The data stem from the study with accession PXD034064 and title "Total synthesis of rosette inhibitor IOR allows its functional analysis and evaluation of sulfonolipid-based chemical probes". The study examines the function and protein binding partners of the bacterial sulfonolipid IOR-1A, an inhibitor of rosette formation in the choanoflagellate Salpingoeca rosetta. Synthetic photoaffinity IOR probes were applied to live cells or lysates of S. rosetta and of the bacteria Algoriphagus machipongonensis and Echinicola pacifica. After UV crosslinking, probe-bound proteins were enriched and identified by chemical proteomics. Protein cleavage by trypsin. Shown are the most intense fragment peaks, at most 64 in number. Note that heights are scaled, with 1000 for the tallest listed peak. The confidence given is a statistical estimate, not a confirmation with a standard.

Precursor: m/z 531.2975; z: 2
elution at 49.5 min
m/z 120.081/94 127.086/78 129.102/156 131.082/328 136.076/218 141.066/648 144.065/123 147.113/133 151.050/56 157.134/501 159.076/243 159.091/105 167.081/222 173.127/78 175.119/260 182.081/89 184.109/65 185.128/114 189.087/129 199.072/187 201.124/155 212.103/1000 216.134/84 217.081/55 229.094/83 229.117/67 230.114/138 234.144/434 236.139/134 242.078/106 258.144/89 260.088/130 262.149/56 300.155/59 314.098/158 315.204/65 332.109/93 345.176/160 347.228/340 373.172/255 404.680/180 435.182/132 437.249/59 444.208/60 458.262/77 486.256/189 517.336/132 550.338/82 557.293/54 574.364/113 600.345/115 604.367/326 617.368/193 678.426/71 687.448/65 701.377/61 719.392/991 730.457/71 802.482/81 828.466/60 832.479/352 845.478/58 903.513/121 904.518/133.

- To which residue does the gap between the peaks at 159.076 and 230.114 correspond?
  Delta = 71.038; match: alanine (A) (residue mass 71.037).

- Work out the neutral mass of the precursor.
  1060.580 Da, the result of (m/z minus 1.00728) times 2.

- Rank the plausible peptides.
  1. GTAIDSGLLSK (prob. 99%)

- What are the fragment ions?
  y1-H2O 129.102
a2 131.082
b2-H2O 141.066
y1 147.113
int AI-CO 157.134
b2 159.076
int LS-CO 173.127
int AI 185.128
int LS 201.124
b3-H2O 212.103
y2-H2O 216.134
int ID 229.117
b3 230.114
y2 234.144
int DSG-H2O 242.078
int SGL 258.144
int DSG 260.088
int AID 300.155
y3 347.228
int IDSG 373.172
y5 517.336
y6 604.367
y7-H2O 701.377
y7 719.392
y8 832.479
y9 903.513
y9+i 904.518

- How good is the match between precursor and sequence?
  Referenced to the computed m/z of 531.2955, the error is +3.8 ppm.

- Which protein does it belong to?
  ubiquitinyl hydrolase 1 (PTSG_07883, F2UGL5, Salpingoeca rosetta), residues 2864 to 2874.

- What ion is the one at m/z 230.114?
  The annotation at m/z 230.114 is b3, which stands for the first 3 residues (GTA), charge 1+.

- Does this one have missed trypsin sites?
  No, none.